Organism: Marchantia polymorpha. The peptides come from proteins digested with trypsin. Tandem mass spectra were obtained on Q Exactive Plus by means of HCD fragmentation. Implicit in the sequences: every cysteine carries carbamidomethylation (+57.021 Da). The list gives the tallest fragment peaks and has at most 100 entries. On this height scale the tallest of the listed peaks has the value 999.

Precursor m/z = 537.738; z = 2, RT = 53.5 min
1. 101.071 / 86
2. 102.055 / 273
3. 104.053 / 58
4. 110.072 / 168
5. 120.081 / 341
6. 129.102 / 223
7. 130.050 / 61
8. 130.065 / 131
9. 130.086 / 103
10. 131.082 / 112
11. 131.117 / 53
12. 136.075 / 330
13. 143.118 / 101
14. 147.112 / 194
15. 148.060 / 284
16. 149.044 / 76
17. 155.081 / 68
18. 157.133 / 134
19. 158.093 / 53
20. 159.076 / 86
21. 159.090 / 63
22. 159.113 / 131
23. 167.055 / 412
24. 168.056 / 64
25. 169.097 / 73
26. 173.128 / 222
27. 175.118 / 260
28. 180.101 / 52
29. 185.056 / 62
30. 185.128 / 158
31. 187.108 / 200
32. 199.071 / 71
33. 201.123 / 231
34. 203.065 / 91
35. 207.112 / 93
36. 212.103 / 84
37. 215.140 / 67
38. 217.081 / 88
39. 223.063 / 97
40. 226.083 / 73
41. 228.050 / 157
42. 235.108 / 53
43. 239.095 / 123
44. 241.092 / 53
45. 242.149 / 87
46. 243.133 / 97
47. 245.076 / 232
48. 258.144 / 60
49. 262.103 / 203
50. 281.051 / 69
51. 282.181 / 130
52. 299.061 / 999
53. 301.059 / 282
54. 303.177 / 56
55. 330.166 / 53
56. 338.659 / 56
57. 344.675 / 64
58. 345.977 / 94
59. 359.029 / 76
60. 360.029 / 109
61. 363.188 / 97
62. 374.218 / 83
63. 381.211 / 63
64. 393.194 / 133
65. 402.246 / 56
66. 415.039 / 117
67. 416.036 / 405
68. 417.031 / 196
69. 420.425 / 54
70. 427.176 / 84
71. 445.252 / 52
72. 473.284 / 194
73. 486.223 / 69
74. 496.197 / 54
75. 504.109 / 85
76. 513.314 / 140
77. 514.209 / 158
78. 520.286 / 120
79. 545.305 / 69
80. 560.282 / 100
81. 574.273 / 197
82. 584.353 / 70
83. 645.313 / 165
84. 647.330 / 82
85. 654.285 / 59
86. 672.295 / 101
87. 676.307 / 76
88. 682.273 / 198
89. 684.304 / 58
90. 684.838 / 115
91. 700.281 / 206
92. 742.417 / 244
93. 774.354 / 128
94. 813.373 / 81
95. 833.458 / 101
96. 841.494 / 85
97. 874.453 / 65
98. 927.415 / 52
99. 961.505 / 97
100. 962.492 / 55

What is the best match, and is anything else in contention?
SAMHSWINE, 99%

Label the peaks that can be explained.
102.055  imm E
104.053  imm M
110.072  imm H
130.050  y1-H2O
131.082  a2
148.060  y1
159.076  b2
159.090  imm W
245.076  y2-NH3
262.103  y2
427.176  b4
496.197  b5-H2O
514.209  b5
672.295  a6
682.273  b6-H2O
700.281  b6
813.373  b7
927.415  b8

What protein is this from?
nucleoside-diphosphate kinase (Mp_1g14450, A0AAF6AQ45), residues 141 to 149.